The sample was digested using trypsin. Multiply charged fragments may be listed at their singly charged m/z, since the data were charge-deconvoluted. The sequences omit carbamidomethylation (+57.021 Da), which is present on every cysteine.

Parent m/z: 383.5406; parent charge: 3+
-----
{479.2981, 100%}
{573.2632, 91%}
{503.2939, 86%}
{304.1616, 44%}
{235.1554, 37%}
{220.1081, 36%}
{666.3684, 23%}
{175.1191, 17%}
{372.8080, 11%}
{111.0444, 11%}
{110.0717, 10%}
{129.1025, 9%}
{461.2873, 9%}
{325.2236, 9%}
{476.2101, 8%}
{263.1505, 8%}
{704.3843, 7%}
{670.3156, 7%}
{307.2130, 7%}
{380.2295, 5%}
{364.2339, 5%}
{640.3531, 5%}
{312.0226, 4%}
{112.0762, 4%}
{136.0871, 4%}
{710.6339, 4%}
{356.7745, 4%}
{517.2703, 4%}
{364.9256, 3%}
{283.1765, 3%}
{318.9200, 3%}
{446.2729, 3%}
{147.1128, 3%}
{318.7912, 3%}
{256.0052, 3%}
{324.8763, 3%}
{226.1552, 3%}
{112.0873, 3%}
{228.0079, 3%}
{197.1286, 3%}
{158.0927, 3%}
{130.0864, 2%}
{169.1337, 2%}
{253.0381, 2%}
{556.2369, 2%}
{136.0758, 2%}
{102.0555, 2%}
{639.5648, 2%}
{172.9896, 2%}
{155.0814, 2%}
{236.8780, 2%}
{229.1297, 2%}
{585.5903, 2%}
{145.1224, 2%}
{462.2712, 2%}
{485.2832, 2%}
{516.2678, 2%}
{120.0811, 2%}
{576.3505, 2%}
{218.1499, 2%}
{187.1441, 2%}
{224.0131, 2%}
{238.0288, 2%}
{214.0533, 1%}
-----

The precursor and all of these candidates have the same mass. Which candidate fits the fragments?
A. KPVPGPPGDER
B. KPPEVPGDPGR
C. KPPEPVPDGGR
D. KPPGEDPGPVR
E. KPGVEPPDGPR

It's A: KPVPGPPGDER.

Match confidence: very high
Labelled peaks: immonium E 102.0555, immonium R-NH3 112.0873, internal PG 155.0814, y1-NH3 158.0927, internal PV-CO 169.1337, y1 175.1191, internal PV 197.1286, b2 226.1552, y2 304.1616, b3-H2O 307.2130, b3 325.2236, b5-H2O 461.2873, b5-NH3 462.2712, y4 476.2101, b5 479.2981, y5-NH3 556.2369, y5 573.2632, b6 576.3505, y6 670.3156